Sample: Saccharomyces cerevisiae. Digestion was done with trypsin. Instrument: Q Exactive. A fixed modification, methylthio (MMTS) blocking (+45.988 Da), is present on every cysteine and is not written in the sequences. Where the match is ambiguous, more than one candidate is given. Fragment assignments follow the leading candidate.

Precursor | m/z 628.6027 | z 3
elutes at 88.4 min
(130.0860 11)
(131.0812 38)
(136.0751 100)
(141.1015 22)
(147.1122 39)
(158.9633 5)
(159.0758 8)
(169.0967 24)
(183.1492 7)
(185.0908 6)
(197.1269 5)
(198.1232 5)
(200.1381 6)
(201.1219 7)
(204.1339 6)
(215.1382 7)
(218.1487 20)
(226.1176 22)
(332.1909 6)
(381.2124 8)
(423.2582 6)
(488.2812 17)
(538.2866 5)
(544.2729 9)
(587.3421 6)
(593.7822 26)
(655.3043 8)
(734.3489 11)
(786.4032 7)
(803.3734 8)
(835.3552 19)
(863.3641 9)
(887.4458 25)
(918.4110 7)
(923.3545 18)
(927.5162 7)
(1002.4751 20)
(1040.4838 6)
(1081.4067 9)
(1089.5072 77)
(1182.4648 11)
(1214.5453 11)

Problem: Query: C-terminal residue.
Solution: Lysine (K)

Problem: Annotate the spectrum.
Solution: 147.1122: y1, 218.1487: y2, 381.2124: y3, 544.2729: y4, 803.3734: y6, 863.3641: y13(2+), 159.0758: b2, 835.3552: b7, 130.0860: y1-17, 200.1381: y2-18, 201.1219: y2-17, 655.3043: y5-17, 131.0812: a2, 136.0751: Y immonium

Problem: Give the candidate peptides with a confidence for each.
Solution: SAFERDEMDMQYYAK 99%
Probably co-isolated: APSDTTFDLYK (2+), giving 169.0967: b2, 423.2582: y3, 538.2866: y4, 786.4032: y6, 887.4458: y7, 1002.4751: y8, 1089.5072: y9